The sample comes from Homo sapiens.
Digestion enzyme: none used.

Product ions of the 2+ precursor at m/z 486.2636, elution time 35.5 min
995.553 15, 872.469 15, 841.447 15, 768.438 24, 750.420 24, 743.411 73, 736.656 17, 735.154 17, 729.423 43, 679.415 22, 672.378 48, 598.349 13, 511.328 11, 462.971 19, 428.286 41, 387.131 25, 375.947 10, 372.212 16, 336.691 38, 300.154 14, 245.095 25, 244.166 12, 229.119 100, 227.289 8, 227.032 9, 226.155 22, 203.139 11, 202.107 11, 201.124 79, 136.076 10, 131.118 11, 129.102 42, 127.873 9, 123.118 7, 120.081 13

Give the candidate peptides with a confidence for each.
VEAPM(ox)PKLA
Probability correct: 99%

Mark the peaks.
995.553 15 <unassigned>, 872.469 15 <y8>, 841.447 15 <unassigned>, 768.438 24 <unassigned>, 750.420 24 <unassigned>, 743.411 73 <y7>, 736.656 17 <unassigned>, 735.154 17 <unassigned>, 729.423 43 <unassigned>, 679.415 22 <y7-CH4SO>, 672.378 48 <y6>, 598.349 13 <unassigned>, 511.328 11 <y5-CH4SO>, 462.971 19 <unassigned>, 428.286 41 <y4>, 387.131 25 <unassigned>, 375.947 10 <unassigned>, 372.212 16 <y7²⁺>, 336.691 38 <y6²⁺>, 300.154 14 <b3>, 245.095 25 <int(PM(ox))>, 244.166 12 <unassigned>, 229.119 100 <b2>, 227.289 8 <unassigned>, 227.032 9 <unassigned>, 226.155 22 <int(PK)>, 203.139 11 <y2>, 202.107 11 <unassigned>, 201.124 79 <a2>, 136.076 10 <unassigned>, 131.118 11 <unassigned>, 129.102 42 <unassigned>, 127.873 9 <unassigned>, 123.118 7 <unassigned>, 120.081 13 <unassigned>

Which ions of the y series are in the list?
y2, y4, y6, y7 and y8.

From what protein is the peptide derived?
Heat shock protein beta-1 (HSPB1, P04792), residues 165 to 173.